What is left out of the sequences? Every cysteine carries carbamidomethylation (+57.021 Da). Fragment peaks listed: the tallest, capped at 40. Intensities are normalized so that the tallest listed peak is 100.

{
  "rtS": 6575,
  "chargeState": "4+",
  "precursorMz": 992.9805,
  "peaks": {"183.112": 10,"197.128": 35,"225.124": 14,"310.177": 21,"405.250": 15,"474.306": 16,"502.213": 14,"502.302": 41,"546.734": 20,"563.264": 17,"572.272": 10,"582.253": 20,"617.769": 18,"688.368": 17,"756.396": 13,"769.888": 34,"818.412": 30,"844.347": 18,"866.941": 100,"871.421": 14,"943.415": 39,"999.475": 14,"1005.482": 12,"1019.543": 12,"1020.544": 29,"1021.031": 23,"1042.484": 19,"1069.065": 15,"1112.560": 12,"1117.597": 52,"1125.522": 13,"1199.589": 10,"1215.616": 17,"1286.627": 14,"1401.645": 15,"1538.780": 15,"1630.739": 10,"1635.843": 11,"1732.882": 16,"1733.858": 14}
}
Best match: SM[Oxidation]TNEAAAASAAAAAATEEPPPPLPPPPEPISTEPVETSR
Chance of being right: 60%
Other possibilities: none of these [40%]
Peaks accounted for: 197.13 is internal-PV, 405.25 is internal-PPPL, 502.30 is internal-PPPPL, 688.37 is y6+, 769.89 is y14++, 818.41 is y15++, 866.94 is y16++, 1005.48 is y9+, 1020.54 is y19++, 1069.07 is y20++, 1117.60 is y21++, 1215.62 is y11+, 1538.78 is y14+, 1635.84 is y15+, 1732.88 is y16+

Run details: Protein digestion was performed with trypsin. Method used for fragmentation: HCD.